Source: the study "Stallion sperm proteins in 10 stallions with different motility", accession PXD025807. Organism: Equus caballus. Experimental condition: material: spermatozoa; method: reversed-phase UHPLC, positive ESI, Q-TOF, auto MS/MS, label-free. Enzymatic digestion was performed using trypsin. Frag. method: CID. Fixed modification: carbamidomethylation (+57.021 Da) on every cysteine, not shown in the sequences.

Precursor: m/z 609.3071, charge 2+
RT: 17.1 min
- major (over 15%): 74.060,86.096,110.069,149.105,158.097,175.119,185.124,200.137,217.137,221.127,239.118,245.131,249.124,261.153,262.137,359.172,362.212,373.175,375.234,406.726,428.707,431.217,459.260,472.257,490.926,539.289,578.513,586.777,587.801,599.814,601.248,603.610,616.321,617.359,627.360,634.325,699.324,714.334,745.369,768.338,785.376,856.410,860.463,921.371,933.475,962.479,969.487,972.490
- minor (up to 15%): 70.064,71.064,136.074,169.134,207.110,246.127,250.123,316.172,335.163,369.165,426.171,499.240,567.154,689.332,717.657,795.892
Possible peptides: {"TFIAALEHCR": 0.99}
Modified residues: only the fixed ones; Chemical formula: C53H84N16O15S; Calculated monoisotopic mass: 1216.6023 Da; Explained intensity: 42%; Bond coverage: 6 of 9; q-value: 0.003; Organism: Equus caballus; Measured neutral mass: 1216.600 Da
Ions assigned:
74.060 a(1)
86.096 imm L/I
110.069 imm H
175.119 y(1)
221.127 a(2)
249.124 b(2)
362.212 b(3)
428.707 y(7)^2
601.248 y(4)
617.359 b(6)
714.334 y(5)
768.338 y(6)-NH3
785.376 y(6)
856.410 y(7)
969.487 y(8)